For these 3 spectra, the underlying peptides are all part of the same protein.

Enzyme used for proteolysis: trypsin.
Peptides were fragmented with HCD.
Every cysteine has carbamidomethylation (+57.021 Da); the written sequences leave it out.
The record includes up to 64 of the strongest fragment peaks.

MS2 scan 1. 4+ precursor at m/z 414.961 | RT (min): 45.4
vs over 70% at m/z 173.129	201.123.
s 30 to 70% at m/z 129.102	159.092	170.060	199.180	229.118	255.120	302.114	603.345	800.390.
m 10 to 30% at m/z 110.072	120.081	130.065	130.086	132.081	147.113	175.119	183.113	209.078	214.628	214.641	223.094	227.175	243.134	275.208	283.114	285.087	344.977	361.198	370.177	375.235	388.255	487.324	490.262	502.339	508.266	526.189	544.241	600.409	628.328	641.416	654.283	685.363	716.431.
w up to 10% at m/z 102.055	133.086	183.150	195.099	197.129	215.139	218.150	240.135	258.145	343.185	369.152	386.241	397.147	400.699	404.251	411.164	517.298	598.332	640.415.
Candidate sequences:
  WDLEISLDSGHEKK, 0.99
Labelled peaks:
immonium E	102.055
immonium H	110.072
y1-H2O	129.102
y1-NH3	130.086
y1	147.113
immonium W	159.092
y2	275.208
b2	302.114
y6++	343.185
y3-H2O	386.241
internal DSGH	397.147
y7++	400.699
y3	404.251
internal SGHE	411.164
b4	544.241
y5	598.332
y6	685.363
y7	800.390

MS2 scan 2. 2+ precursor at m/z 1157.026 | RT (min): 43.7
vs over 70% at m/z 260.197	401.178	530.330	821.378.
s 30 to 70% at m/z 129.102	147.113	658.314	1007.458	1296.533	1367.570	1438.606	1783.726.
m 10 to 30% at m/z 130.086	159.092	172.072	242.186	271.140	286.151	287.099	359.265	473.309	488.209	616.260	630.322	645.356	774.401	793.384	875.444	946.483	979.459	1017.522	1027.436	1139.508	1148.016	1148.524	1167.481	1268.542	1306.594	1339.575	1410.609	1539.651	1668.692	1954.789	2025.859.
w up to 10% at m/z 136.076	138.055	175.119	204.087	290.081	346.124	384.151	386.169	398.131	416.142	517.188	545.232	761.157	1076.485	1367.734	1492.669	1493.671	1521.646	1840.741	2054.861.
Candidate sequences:
  REDSGLYWCEAATEDGNVLK, 0.99
Labelled peaks:
y1-H2O	129.102
y1-NH3	130.086
immonium Y	136.076
y1	147.113
immonium W	159.092
internal GN	172.072
y2-H2O	242.186
y2	260.197
internal GNV	271.140
b2	286.151
internal DGN	287.099
internal CE	290.081
internal TED	346.124
y3	359.265
b3-NH3	384.151
internal DGNV	386.169
b3	401.178
internal EDGN	416.142
y4	473.309
b4	488.209
y5	530.330
b5	545.232
a6	630.322
y6	645.356
b6	658.314
y7	774.401
a7	793.384
b7	821.378
y8	875.444
y9	946.483
a8	979.459
b8	1007.458
y10	1017.522
b18++	1027.436
precursor-H2O++	1148.016
precursor-H2O++ iso1	1148.524
b9	1167.481
a10	1268.542
b10	1296.533
y12	1306.594
a11	1339.575
b11	1367.570
a12	1410.609
b12	1438.606
y13	1492.669
y13 iso1	1493.671
b13-H2O	1521.646
b13	1539.651
b14	1668.692
b15	1783.726
b16	1840.741
b17	1954.789

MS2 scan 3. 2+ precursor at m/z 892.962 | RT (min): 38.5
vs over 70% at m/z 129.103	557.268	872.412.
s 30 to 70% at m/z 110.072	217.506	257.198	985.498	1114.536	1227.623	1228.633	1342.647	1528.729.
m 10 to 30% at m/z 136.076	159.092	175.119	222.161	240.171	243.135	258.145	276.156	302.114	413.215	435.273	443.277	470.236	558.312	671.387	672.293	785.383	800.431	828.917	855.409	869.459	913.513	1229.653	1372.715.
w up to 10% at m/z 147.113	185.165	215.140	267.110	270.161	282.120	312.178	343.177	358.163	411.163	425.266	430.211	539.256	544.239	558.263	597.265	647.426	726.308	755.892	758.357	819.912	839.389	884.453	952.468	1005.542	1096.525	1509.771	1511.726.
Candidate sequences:
  KKWDLEISLDSGHEK, 0.99
Labelled peaks:
immonium H	110.072
y1-H2O	129.103
y1	147.113
immonium W	159.092
internal LE-CO	215.140
b2-NH3	240.171
internal LE	243.135
b2	257.198
y2-H2O	258.145
internal HE	267.110
y2	276.156
internal SGH	282.120
internal WD	302.114
internal DLE	358.163
internal SGHE	411.163
y3	413.215
b3-H2O	425.266
internal KWD	430.211
b3	443.277
y4	470.236
y5-H2O	539.256
internal WDLE	544.239
y5	557.268
b5	671.387
y6	672.293
y7	785.383
b6	800.431
b14++	819.912
y14++	828.917
y8	872.412
precursor-NH3++	884.453
b7	913.513
y9	985.498
y10-H2O	1096.525
y10	1114.536
y11	1227.623
y11 iso1	1228.633
y12	1342.647
b12	1372.715
b13	1509.771
y13	1528.729

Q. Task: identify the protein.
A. High affinity immunoglobulin gamma Fc receptor I (FCGR1A, P12314, Homo sapiens).

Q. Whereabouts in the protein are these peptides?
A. REDSGLYWCEAATEDGNVLK (252-271), KKWDLEISLDSGHEK (321-335), WDLEISLDSGHEKK (323-336).

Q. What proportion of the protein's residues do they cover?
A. 10% of the protein: 36 of 374 residues.